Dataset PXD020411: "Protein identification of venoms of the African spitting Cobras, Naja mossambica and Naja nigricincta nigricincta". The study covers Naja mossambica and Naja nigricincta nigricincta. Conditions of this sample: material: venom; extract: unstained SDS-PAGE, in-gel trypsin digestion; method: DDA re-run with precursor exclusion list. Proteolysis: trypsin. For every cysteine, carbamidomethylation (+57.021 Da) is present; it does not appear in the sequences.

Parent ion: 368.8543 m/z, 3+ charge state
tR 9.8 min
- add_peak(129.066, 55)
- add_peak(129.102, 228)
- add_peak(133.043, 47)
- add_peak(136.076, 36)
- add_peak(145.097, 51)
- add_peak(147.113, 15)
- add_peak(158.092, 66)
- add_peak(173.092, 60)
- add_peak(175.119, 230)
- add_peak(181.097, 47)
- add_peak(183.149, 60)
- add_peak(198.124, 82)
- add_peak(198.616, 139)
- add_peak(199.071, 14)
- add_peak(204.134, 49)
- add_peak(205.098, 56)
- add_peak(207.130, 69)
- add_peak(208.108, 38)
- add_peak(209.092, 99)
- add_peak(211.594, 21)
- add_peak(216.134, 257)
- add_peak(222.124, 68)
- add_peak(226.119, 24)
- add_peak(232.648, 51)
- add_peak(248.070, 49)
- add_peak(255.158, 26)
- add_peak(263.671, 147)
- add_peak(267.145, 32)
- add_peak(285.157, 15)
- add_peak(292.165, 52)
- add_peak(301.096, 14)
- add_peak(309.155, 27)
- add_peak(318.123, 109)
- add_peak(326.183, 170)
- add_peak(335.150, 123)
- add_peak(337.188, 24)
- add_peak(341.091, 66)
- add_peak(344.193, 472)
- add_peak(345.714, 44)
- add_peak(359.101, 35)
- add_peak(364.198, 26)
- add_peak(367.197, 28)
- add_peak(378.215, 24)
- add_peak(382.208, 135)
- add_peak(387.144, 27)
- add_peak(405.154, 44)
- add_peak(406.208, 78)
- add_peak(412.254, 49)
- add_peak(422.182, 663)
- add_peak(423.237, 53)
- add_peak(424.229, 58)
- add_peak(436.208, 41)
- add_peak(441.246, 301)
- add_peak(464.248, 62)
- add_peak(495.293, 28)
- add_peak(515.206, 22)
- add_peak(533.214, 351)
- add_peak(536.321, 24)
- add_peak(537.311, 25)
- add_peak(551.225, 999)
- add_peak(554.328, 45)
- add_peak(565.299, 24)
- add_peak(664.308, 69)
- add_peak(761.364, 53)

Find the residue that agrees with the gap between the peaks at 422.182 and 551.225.
Observed 129.043, residue mass 129.043, matched to glutamate (E).

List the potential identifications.
SKQPLESCR (0.99)

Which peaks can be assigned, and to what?
133.043 (imm C(cam)) | 158.092 (y1-NH3) | 175.119 (y1) | 198.124 (b2-H2O) | 211.594 (y3(2+)) | 216.134 (b2) | 226.119 (internal-QP) | 248.070 (internal-SC) | 318.123 (y2-NH3) | 326.183 (b3-H2O) | 335.150 (y2) | 344.193 (b3) | 405.154 (y3-NH3) | 422.182 (y3) | 423.237 (b4-H2O) | 436.208 (y7-H2O(2+)) | 441.246 (b4) | 533.214 (y4-H2O) | 536.321 (b5-H2O) | 551.225 (y4) | 554.328 (b5) | 664.308 (y5) | 761.364 (y6)

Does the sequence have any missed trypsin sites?
The enzyme failed to cut after K2, giving a count of 1.

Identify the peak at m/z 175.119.
The ion observed at m/z 175.119 is y1. It represents the last residue (R), charge 1+.